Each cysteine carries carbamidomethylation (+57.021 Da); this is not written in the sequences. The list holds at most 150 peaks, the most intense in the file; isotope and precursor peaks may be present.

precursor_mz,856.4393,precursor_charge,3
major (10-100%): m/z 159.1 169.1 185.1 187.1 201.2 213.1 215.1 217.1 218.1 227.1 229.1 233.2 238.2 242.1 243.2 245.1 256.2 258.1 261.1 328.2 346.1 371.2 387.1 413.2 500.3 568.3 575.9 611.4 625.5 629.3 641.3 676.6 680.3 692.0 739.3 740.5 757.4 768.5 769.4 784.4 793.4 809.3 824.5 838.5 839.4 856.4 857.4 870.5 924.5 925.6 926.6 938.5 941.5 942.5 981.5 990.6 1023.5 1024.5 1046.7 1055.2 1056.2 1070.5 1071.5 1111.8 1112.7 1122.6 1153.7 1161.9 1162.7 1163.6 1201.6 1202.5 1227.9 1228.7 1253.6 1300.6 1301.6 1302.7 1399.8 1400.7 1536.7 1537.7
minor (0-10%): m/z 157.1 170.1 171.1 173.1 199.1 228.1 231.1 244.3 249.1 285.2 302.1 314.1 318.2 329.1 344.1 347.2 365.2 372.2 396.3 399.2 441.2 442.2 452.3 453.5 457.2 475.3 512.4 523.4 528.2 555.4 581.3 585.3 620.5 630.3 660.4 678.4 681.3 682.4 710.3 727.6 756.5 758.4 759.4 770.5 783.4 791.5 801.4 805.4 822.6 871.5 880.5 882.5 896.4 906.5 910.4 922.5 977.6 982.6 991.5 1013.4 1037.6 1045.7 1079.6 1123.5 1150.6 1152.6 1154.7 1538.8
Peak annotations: 256.2: y2, 387.1: y3, 500.3: y4, 629.3: y5, 757.4: y6, 870.5: y7, 941.5: y8, 1070.5: y9, 1201.6: y10, 1300.6: y11, 1399.8: y12, 1536.7: y13, 882.5: y15²⁺, 990.6: y17²⁺, 1055.2: y18²⁺, 1111.8: y19²⁺, 1227.9: y21²⁺, 245.1: b2, 346.1: b3, 924.5: y8-NH3, 227.1: b2-H2O, 328.2: b3-H2O, 441.2: b4-H2O, 217.1: a2, 318.2: a3, 630.3: y5 isotope, 758.4: y6 isotope, 871.5: y7 isotope, 942.5: y8 isotope, 1071.5: y9 isotope, 1202.5: y10 isotope, 1301.6: y11 isotope, 1400.7: y12 isotope, 1537.7: y13 isotope
Candidate peptides:
  IMTLEESVQHVVMEAIQELMTK(+8.01) [99%]
PTMs: a heavy SILAC label on K22 | Chemical formula: C104[13C]6H187N25[15N]2O36S3 | Precursor error: +1.0 ppm | Measured neutral mass: 2566.296 Da | Order not shown by the fragments: E6-S7, V8-Q9, T21-K22

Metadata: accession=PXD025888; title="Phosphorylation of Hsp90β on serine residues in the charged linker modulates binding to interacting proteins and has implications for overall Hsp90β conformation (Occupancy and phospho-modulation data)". Taxon: Homo sapiens. Measurements were performed with Orbitrap Fusion as the instrument. Low-resolution MS/MS; allow 0.5 m/z on fragment masses.